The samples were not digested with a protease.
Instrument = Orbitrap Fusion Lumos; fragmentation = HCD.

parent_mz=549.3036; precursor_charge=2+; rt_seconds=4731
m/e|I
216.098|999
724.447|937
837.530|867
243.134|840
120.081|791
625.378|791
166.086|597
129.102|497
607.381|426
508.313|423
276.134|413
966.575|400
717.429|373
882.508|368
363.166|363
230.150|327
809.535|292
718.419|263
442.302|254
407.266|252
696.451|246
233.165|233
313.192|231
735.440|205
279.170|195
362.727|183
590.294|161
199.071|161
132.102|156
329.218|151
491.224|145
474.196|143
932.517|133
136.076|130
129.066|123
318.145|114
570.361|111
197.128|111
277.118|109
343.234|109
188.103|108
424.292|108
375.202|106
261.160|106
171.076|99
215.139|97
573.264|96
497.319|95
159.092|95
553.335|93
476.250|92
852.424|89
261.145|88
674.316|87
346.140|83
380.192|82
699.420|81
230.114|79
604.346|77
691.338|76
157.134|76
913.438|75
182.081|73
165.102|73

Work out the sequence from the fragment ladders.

Precursor: m/z 549.3036; charge: 2+; neutral mass: 1096.593 Da.

In the y series, reading runs from the C-terminus and begins at water plus a proton (19.018):
y1 166.086: +147.068 = F
y2 279.170: +113.084 = L/I
y3 407.266: +128.096 = K
y4 508.313: +101.047 = T
y5 607.381: +99.068 = V
y6 735.440: +128.059 = Q
y7 882.508: +147.068 = F
From the end of the y ladder to the whole peptide (MH+): 215.09 = tentatively N + T, or Q + S, order unknown

The b series is read from the N-terminus and starts from a proton (1.007):
b2 216.098: +215.091 = tentatively N + T, or Q + S, order unknown
b3 363.166: +147.068 = F
b4 491.224: +128.058 = Q
b5 590.294: +99.070 = V
b6 691.338: +101.044 = T
b8 932.517: +241.179 = tentatively K + L/I, order unknown
From the last b ion up to MH+ less water: 147.07 = F

What the steps support is <gap 215.091>FQVTKLF; they leave the rest open. L is written for L/I.

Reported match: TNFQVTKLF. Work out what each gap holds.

TN weighs 215.091, for the gap of 215.091.
Its calculated mass is 1096.592 Da, and the precursor gives 1096.593.

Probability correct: 0.99
Assigned peaks:
- y1 +F, 166.09
- y2 +L, 279.17
- y3 +K, 407.27
- y4 +T, 508.31
- y5 +V, 607.38
- y6 +Q, 735.44
- y7 +F, 882.51
- b2 +TN, 216.10
- b3 +F, 363.17
- b4 +Q, 491.22
- b5 +V, 590.29
- b6 +T, 691.34
- b8 +KL, 932.52
- y2-H2O, 261.16
- y6-H2O, 717.43
- y6-NH3, 718.42
- b2-NH3, 199.07
- b3-NH3, 346.14
- b4-NH3, 474.20
- b5-NH3, 573.26
- b6-NH3, 674.32
- a2, 188.10
- TK internal, 230.15
- FQ internal, 276.13
- VTK internal, 329.22
- TKL internal, 343.23
- FQV internal, 375.20
- VTKL internal, 442.30
- FQVT internal, 476.25
- F immonium, 120.08